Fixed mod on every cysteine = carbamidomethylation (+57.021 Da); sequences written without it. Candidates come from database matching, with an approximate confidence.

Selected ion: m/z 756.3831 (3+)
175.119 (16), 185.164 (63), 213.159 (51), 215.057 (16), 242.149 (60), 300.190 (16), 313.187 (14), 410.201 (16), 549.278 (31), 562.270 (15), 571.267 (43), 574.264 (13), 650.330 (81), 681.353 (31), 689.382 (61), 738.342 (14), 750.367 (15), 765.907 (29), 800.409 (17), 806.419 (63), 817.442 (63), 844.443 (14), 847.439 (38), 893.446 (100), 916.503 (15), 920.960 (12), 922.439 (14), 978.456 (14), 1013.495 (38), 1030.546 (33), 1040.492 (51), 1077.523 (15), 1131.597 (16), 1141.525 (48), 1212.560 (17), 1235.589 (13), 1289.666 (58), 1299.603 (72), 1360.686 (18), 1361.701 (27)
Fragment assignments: 242.149 -> b3 | 313.187 -> b4 | 410.201 -> b5-NH3 | 574.264 -> b6 | 689.382 -> y6 | 750.367 -> precursor-H2O+++ | 765.907 -> y15++ | 800.409 -> y7-NH3 | 817.442 -> y7 | 847.439 -> y16++ | 916.503 -> y8 | 920.960 -> y17++ | 978.456 -> b10 | 1013.495 -> y19++ | 1030.546 -> y9 | 1131.597 -> y10 | 1289.666 -> y12 | 1360.686 -> y13
Candidate peptides:
* AGIANM(+15.99)YGIAGTTNVQGEEVKK - 99%
PTMs: oxidation on M6
Elemental formula: C96H159N27O34S
Calculated monoisotopic mass: 2266.1263 Da
Error: +0.5 ppm
Cleavages seen: 12 of 21
Taxon: Nasonia vitripennis
Order taken from the database: A1-I3, G8-I9, G11-T12, G17-K22
Likely interfering peptide: LVSATM(+15.99)SGVTTCLR/2 at m/z 756.38, with 175.119 -> y1 | 213.159 -> b2 | 300.190 -> b3 | 549.278 -> y4 | 650.330 -> y5 | 806.419 -> y7 | 893.446 -> y8 | 1141.525 -> y10 | 1212.560 -> y11 | 1299.603 -> y12

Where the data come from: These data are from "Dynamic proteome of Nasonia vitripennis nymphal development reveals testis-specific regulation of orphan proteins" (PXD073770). The sample analysed here came from Nasonia vitripennis. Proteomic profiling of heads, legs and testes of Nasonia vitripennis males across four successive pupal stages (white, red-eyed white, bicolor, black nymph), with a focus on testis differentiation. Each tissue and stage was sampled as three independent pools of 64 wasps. Digestion protease: trypsin. For these measurements the instrument was Q Exactive HF.